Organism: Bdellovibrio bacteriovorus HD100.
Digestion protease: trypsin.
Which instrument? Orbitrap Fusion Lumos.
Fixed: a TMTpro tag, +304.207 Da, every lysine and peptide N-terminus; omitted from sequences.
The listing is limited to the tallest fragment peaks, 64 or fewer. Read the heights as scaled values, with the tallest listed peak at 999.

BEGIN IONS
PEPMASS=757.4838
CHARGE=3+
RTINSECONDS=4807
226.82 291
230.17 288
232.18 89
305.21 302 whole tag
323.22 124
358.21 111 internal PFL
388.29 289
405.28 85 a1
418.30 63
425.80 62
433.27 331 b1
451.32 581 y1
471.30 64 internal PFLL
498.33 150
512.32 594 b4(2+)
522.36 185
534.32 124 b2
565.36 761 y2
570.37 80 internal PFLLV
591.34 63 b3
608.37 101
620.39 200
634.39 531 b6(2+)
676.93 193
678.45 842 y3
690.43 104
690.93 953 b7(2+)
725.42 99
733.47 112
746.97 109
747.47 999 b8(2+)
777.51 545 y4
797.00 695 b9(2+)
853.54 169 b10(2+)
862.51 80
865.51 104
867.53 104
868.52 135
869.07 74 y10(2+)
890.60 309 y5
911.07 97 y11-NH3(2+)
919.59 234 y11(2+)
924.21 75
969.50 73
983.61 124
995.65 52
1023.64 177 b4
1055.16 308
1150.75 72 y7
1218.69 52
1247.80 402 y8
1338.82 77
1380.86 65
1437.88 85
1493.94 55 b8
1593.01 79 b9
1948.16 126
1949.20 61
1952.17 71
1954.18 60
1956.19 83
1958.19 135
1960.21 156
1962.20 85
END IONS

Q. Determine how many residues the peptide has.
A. The peptide is 12 residues long.

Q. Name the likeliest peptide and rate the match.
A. QTGKPFLLVINK, probability 99%

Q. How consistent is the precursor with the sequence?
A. The calculated m/z is 757.4854, so the error is -2.1 ppm.